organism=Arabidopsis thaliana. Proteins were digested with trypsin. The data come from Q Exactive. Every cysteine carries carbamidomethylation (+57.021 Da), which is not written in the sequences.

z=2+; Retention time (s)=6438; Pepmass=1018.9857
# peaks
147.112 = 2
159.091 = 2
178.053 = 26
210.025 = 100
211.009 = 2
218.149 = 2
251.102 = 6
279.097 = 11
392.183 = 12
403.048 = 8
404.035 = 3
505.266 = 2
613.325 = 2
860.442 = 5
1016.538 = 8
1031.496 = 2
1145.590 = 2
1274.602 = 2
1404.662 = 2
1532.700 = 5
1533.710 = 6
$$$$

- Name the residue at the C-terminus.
  Lysine (K)

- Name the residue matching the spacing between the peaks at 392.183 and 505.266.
  For a gap of 113.083, the match is leucine or isoleucine (L/I), with residue mass 113.084.

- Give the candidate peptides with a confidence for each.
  {"DYLIEEEEGVNDQSVVAK": "almost certain, 99%"}

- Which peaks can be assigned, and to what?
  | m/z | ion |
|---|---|
| 147.112 | y1 |
| 218.149 | y2 |
| 251.102 | a2 |
| 279.097 | b2 |
| 392.183 | b3 |
| 505.266 | b4 |
| 860.442 | y8 |
| 1016.538 | y10 |
| 1145.590 | y11 |
| 1274.602 | y12 |
| 1532.700 | y14 |
| 1533.710 | y14+i |

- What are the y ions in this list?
  y1, y2, y8, y10, y11, y12 and y14.

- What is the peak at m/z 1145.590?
  m/z 1145.590 is y11: the last 11 residues (EGVNDQSVVAK), charge 1+.

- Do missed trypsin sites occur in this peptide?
  Zero.

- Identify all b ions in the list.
  b2, b3 and b4.